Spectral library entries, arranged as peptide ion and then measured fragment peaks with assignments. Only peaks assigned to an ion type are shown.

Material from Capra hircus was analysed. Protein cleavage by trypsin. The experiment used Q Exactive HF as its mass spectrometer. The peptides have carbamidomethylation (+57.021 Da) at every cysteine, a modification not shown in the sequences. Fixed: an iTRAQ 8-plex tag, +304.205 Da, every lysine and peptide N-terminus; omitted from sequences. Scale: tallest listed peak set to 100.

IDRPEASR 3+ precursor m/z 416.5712
112.09, 78.7 <imm. R-NH3>
175.12, 100.0 <y1>
280.15, 24.9 <y5(2+)>
305.21, 26.9 <cleaved tag>
333.19, 55.2 <y3>
358.20, 43.3 <y6(2+)>
458.26, 42.3 <b5(2+)>
533.32, 30.9 <b2>
542.27, 24.9 <y5-NH3>
559.29, 84.2 <y5>
How sure: 95%

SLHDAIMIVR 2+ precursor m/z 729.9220
110.07, 40.3 <imm. H>
175.12, 64.2 <y1>
253.09, 19.3 <int HD>
257.16, 12.1 <y2-NH3>
274.19, 12.2 <y2>
300.15, 13.9 <int DAI>
316.17, 11.7 <int AIM>
324.13, 10.8 <int HDA>
392.24, 45.7 <b1>
414.73, 76.4 <b5(2+)>
437.21, 16.3 <int LHDA>
471.27, 24.7 <b6(2+)>
505.33, 16.8 <b2>
518.31, 15.2 <y4>
702.43, 100.0 <y6>
757.41, 24.6 <b4>
817.46, 41.4 <y7>
828.45, 14.0 <b5>
941.53, 14.0 <b6>
954.52, 43.0 <y8>
1067.61, 24.8 <y9>
How sure: 99%

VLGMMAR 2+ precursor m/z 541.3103
104.05, 69.2 <imm. M>
158.09, 26.1 <y1-NH3>
175.12, 100.0 <y1>
229.13, 30.2 <y2-NH3>
302.15, 19.0 <int LGM>
320.11, 18.4 <int GMM>
360.17, 30.8 <y3-NH3>
376.29, 16.0 <a1>
377.20, 15.3 <y3>
404.28, 49.5 <b1>
517.36, 15.8 <b2>
565.26, 48.5 <y5>
574.39, 52.6 <b3>
677.43, 20.3 <a4>
678.34, 84.2 <y6>
705.43, 26.6 <b4>
How sure: 95%

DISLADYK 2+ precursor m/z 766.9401
136.08, 11.9 <imm. Y>
305.21, 6.6 <cleaved tag>
420.24, 100.0 <b1>
451.31, 16.2 <y1>
505.32, 7.3 <a2>
533.32, 19.2 <b2>
592.35, 4.1 <a3>
602.34, 15.5 <b3-H2O>
614.37, 20.2 <y2>
620.35, 23.1 <b3>
705.44, 5.1 <a4>
715.42, 6.6 <b4-H2O>
729.41, 5.7 <y3>
733.43, 10.6 <b4>
800.44, 6.5 <y4>
804.48, 8.6 <b5>
919.50, 25.3 <b6>
1000.56, 4.2 <y6>
How sure: 99%